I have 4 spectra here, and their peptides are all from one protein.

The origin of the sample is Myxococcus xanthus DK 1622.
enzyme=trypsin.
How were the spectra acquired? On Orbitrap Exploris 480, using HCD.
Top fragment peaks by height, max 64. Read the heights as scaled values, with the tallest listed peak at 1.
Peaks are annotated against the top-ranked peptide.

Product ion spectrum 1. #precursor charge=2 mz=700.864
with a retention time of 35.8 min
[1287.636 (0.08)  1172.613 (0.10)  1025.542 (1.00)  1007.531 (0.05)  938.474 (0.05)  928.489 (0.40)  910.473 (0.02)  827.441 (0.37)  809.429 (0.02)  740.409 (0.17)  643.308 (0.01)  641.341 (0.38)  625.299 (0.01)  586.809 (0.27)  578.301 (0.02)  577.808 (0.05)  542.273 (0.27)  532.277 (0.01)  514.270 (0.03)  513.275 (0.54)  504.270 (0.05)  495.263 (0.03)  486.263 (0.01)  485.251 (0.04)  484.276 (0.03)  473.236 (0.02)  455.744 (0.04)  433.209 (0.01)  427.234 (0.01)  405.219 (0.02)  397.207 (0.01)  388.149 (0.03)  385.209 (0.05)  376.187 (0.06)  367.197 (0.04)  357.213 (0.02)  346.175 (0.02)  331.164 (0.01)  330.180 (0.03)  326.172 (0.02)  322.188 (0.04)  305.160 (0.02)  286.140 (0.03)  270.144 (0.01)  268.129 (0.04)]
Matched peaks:
mz,ion
322.19,y2 +FR
485.25,y3 +Y
542.27,y4 +G
641.34,y5 +V
740.41,y6 +V
827.44,y7 +S
928.49,y8 +T
1025.54,y9 +P
513.28,y9^2
1172.61,y10 +F
586.81,y10^2
1287.64,y11 +D
376.19,b3 +LDF
473.24,b4 +P
305.16,y2-NH3
809.43,y7-H2O
405.22,y7-H2O^2
910.47,y8-H2O
455.74,y8-H2O^2
1007.53,y9-H2O
504.27,y9-H2O^2
577.81,y10-H2O^2
578.30,y10-NH3^2
643.31,b6-H2O
268.13,int PTS-H2O
286.14,int PTS
346.18,int FPT
385.21,int PTSV
433.21,int FPTS
484.28,int PTSVV
Putative peptide: LDFPTSVVGYFR
ID confidence: 0.99

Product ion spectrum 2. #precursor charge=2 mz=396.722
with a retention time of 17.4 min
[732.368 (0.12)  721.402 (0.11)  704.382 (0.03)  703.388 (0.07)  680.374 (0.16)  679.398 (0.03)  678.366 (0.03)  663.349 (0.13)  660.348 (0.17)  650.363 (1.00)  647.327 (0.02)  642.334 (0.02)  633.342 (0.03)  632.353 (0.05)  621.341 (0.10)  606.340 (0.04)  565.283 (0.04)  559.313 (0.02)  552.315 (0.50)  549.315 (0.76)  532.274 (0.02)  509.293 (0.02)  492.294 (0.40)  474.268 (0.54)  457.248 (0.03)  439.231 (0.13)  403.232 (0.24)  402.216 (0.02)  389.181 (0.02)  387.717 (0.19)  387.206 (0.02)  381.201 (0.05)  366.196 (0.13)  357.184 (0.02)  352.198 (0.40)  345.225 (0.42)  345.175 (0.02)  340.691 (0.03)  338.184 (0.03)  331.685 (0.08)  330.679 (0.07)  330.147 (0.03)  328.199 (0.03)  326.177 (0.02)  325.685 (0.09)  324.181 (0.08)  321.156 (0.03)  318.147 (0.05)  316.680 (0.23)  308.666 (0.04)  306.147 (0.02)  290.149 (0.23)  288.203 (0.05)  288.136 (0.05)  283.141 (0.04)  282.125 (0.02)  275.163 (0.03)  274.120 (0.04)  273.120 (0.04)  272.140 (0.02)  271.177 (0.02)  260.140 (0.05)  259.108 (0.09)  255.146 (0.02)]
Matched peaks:
mz,ion
288.20,y2 +IR
345.23,y3 +G
492.29,y4 +F
549.32,y5 +G
275.16,y5^2
650.36,y6 +T
325.69,y6^2
721.40,y7 +A
271.18,y2-NH3
328.20,y3-NH3
632.35,y6-H2O
633.34,y6-NH3
316.68,y6-H2O^2
703.39,y7-H2O
352.20,y7-H2O^2
283.14,b4-H2O
387.72,parent-H2O^2
288.14,int TGF-H2O
306.15,int TGF
Putative peptide: AATGFGIR
ID confidence: 0.99

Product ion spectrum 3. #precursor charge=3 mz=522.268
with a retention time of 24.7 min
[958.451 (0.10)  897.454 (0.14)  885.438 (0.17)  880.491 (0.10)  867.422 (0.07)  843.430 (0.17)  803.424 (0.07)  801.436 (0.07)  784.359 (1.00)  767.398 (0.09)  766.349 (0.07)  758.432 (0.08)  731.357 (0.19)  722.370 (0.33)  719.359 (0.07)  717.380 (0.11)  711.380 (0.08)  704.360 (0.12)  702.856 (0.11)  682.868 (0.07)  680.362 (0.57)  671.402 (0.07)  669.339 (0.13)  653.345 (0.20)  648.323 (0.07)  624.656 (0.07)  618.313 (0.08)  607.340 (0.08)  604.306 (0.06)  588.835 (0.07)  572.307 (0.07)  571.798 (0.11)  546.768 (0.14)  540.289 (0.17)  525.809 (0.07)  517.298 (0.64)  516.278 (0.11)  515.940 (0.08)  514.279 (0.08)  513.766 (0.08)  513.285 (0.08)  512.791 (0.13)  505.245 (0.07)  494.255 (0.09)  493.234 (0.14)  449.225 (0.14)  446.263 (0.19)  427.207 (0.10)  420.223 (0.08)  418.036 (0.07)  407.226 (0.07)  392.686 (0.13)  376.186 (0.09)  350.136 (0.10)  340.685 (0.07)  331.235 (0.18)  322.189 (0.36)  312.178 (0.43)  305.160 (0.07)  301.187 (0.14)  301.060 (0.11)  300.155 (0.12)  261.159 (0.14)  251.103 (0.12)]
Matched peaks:
mz,ion
331.24,y3 +LAK
446.26,y4 +D
517.30,y5 +A
680.36,y6 +Y
340.69,y6^2
843.43,y7 +Y
958.45,y8 +D
494.26,b4
607.34,b5 +L
722.37,b6 +D
885.44,b7 +Y
376.19,b3-NH3
704.36,b6-H2O
867.42,b7-H2O
300.16,int ADL
350.14,int YAD
Putative peptide: TKYTLDYYADLAK
ID confidence: 0.99

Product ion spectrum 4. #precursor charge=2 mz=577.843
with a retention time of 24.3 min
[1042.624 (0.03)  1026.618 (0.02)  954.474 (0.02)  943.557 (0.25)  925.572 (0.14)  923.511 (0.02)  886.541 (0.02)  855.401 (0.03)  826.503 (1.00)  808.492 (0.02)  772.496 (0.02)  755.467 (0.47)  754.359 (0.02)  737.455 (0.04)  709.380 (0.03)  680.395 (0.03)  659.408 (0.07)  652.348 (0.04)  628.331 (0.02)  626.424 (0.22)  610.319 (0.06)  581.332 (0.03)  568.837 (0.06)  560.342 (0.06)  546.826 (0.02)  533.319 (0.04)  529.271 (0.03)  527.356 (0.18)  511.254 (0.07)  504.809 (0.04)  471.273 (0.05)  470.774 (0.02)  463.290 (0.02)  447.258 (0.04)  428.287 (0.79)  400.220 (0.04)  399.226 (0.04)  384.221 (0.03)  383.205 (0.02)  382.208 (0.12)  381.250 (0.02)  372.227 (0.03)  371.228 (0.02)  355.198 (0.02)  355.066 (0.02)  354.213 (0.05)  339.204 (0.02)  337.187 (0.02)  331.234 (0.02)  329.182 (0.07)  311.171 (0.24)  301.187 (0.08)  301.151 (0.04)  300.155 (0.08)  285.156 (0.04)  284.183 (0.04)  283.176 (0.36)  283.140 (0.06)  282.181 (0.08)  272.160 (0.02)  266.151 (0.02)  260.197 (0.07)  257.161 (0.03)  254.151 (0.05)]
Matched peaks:
mz,ion
260.20,y2 +LK
331.23,y3 +A
428.29,y4 +P
527.36,y5 +V
626.42,y6 +V
755.47,y7 +E
826.50,y8 +A
925.57,y9 +V
463.29,y9^2
1026.62,y10 +T
329.18,b4
400.22,b5 +A
628.33,b7 +EV
737.46,y7-H2O
808.49,y8-H2O
504.81,y10-H2O^2
533.32,y11-H2O^2
311.17,b4-H2O
382.21,b5-H2O
511.25,b6-H2O
610.32,b7-H2O
301.19,a4
372.23,a5
568.84,parent-H2O^2
254.15,int TVA-H2O
272.16,int TVA
282.18,int PAL
300.16,int VAE
381.25,int VPAL
399.23,int VAEV
Putative peptide: AGTVAEVVPALK
ID confidence: 0.99
Probable co-eluting peptide: LVGNLVLTAQK, charge 2, m/z 578.36; its peaks: b4 384.22, y4 447.26, y5 560.34, y6 659.41, y7 772.50, y8 886.54, y9 943.56, y10 1042.62

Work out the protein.
Pyruvate carboxylase (pyc, Q1D5L2).

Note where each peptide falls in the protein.
AATGFGIR (373-380), TKYTLDYYADLAK (692-704), LDFPTSVVGYFR (924-935), AGTVAEVVPALK (1140-1151).

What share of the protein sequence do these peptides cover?
4% coverage, from 45 of 1164 residues.